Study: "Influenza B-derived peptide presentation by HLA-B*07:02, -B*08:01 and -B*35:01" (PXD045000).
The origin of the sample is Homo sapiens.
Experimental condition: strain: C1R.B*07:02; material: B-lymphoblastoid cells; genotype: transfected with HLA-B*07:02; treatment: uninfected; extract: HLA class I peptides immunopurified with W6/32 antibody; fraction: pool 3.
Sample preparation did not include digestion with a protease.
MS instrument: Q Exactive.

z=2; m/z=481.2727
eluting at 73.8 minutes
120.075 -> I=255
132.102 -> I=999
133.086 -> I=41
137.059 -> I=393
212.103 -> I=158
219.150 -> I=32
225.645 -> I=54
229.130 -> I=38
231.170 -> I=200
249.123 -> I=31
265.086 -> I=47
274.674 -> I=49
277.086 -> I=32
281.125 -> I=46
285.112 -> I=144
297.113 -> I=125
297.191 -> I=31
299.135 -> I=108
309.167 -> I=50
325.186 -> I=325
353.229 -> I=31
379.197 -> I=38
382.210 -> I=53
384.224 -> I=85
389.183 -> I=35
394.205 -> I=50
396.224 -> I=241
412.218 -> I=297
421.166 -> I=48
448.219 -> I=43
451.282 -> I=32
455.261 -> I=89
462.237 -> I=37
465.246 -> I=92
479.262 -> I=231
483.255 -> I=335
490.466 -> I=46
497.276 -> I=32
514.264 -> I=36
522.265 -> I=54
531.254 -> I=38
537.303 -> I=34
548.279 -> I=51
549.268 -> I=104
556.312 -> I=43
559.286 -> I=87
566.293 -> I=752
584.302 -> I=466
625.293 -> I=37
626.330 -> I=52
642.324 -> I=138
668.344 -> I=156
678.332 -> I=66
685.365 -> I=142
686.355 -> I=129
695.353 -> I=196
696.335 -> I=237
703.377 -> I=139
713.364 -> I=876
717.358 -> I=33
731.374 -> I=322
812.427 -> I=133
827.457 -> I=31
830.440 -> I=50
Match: SPNLATFVL
Match confidence: 0.99
Modifications: none
Share of listed intensity explained: 62%
Cleavages seen: 6 of 8
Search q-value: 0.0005
Protein: ATP-binding cassette sub-family B member 10, mitochondrial (ABCB10, Q9NRK6)
Position in protein: 311-319
Protein's organism: Homo sapiens
Peak labels:
m/z 132.102: y1
m/z 212.103: internal PN
m/z 231.170: y2
m/z 249.123: internal TF
m/z 281.125: b3-H2O
m/z 299.135: b3
m/z 325.186: internal PNL
m/z 384.224: a4
m/z 394.205: b4-H2O
m/z 396.224: internal PNLA
m/z 412.218: b4
m/z 455.261: a5
m/z 465.246: b5-H2O
m/z 483.255: b5
m/z 556.312: a6
m/z 566.293: b6-H2O
m/z 584.302: b6
m/z 703.377: a7
m/z 713.364: b7-H2O
m/z 731.374: b7
m/z 812.427: b8-H2O
m/z 830.440: b8